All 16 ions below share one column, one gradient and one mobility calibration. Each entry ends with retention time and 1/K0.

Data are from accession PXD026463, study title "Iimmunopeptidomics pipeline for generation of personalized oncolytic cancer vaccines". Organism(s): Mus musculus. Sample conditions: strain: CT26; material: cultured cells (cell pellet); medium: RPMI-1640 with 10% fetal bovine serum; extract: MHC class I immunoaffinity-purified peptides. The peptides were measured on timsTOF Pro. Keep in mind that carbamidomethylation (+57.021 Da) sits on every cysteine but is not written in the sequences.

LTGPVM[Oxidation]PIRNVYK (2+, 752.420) RT 16.3 min; 1/K0 = 1.047
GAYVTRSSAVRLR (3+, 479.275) RT 12.5 min; 1/K0 = 0.830
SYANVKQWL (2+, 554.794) RT 20.4 min; 1/K0 = 0.900
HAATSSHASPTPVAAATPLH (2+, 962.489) RT 11.9 min; 1/K0 = 1.241
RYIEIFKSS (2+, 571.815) RT 15.9 min; 1/K0 = 0.906
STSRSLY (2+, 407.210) RT 2.5 min; 1/K0 = 0.781
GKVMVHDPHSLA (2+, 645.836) RT 14.7 min; 1/K0 = 0.985
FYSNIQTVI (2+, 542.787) RT 25.0 min; 1/K0 = 0.885
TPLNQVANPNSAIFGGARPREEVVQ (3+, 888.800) RT 20.5 min; 1/K0 = 1.036
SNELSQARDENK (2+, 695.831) RT 11.8 min; 1/K0 = 1.005
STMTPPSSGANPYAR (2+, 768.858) RT 13.6 min; 1/K0 = 1.038
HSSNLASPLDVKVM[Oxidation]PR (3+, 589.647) RT 14.8 min; 1/K0 = 0.966
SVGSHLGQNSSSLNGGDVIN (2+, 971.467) RT 16.4 min; 1/K0 = 1.158
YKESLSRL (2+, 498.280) RT 13.6 min; 1/K0 = 0.869
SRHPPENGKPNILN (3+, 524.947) RT 9.6 min; 1/K0 = 0.861
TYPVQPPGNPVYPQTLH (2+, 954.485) RT 20.6 min; 1/K0 = 1.166